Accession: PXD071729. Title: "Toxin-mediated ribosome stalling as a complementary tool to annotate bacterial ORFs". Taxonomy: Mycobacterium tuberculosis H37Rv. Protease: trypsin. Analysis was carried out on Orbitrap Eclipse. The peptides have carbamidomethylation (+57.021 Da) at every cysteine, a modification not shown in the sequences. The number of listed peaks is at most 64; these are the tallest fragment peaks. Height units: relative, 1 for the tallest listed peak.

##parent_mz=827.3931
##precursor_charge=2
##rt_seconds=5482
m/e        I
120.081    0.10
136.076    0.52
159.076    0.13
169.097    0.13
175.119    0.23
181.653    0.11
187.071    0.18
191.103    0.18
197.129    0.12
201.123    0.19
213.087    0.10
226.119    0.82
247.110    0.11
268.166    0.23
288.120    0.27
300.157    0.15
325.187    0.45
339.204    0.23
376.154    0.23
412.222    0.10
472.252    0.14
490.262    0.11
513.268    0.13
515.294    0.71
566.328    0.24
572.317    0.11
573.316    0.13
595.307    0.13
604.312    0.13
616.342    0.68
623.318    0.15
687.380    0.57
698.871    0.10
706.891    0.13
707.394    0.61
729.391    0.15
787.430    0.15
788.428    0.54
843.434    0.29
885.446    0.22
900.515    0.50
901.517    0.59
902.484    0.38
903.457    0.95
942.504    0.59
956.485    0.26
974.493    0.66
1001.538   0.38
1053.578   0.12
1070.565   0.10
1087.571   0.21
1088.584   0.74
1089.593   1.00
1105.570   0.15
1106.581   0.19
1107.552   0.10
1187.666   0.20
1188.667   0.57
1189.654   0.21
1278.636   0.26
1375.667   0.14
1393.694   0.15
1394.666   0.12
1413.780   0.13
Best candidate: DLM(+15.99)SW(+3.99)VDRPITETA
Probability correct: 25%
Alternatives: another sequence or form [75%]
Precursor neutral mass: 1652.772 Da
Ions assigned: 191.103 [y2]; 787.430 [y7]; 1001.538 [y9]; 1278.636 [y11]; 376.154 [b3]; 885.446 [y8-17]; 201.123 [a2]